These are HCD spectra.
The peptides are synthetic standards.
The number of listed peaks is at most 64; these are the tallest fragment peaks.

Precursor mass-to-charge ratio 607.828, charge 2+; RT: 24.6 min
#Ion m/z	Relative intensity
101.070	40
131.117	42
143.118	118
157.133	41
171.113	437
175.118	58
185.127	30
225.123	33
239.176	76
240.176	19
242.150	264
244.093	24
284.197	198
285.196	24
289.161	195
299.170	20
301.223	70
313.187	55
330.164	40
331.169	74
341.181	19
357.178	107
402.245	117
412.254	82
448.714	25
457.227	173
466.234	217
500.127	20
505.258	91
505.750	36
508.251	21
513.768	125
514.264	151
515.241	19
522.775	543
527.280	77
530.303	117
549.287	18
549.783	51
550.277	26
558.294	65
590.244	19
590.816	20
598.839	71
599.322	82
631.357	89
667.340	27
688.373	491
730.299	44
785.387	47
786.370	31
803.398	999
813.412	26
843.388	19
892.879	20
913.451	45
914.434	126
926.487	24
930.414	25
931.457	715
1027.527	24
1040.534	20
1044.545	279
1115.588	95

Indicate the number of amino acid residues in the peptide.
Its length is 11 residues.

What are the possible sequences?
VALQDGTQINR (confidence 0.99)

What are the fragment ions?
101.070  imm Q
143.118  a2
157.133  internal AL-CO
171.113  b2
175.118  y1
185.127  internal AL
242.150  internal LQ
244.093  internal QD
284.197  b3
289.161  y2
313.187  internal ALQ
357.178  internal LQD
402.245  y3
412.254  b4
457.227  y8-H2O^2
466.234  y8^2
513.768  y9-H2O^2
514.264  y9-NH3^2
522.775  y9^2
527.280  b5
530.303  y4
549.287  y10-H2O^2
549.783  y10-NH3^2
558.294  y10^2
599.322  prec-NH3^2
631.357  y5
667.340  b7-H2O
688.373  y6
785.387  y7-H2O
786.370  y7-NH3
803.398  y7
813.412  b8
913.451  y8-H2O
914.434  y8-NH3
926.487  b9
931.457  y8
1027.527  y9-NH3
1040.534  b10
1044.545  y9
1115.588  y10

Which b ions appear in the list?
b2, b3, b4, b5, b8, b9 and b10.